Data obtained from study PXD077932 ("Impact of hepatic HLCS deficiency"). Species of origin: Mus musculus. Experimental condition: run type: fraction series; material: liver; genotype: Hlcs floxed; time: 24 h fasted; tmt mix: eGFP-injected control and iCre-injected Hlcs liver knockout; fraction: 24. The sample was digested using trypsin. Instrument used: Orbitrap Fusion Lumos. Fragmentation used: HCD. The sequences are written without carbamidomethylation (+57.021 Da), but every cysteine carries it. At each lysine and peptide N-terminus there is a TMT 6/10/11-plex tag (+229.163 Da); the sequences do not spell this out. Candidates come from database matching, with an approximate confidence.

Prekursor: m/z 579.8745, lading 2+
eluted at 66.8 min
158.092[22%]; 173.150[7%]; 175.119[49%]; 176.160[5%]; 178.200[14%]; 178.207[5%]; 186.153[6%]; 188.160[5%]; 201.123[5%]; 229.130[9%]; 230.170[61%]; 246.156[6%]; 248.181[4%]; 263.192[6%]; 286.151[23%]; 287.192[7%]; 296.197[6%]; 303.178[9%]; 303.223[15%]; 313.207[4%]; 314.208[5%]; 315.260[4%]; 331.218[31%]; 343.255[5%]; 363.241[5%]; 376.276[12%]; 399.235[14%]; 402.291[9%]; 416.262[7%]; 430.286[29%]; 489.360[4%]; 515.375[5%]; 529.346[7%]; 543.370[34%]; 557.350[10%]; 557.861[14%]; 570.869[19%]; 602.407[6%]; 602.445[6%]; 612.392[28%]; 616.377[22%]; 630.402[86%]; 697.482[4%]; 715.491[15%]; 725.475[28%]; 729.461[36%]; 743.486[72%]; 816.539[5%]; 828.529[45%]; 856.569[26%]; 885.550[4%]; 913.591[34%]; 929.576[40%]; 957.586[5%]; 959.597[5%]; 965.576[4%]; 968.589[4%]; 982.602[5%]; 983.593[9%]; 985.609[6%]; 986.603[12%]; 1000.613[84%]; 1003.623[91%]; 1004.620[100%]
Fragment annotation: 175.119 y1, 246.156 y2, 303.178 y3, 416.262 y4, 529.346 y5, 616.377 y6, 828.529 y8, 331.218 b1, 543.370 b3, 630.402 b4, 743.486 b5, 856.569 b6, 913.591 b7, 158.092 y1-NH3, 229.130 y2-NH3, 286.151 y3-NH3, 399.235 y4-NH3, 612.392 b4-H2O, 725.475 b5-H2O, 303.223 a1, 515.375 a3, 602.407 a4, 715.491 a5, 570.869 precursor-H2O^2, 201.123 internal-SL, 296.197 internal-SLL-H2O, 314.208 internal-SLL, 230.170 whole tag
Matches:
* TLVSLLGAR 50%
* TVLSLLGAR 45%
Precursor neutral mass: 1157.734 Da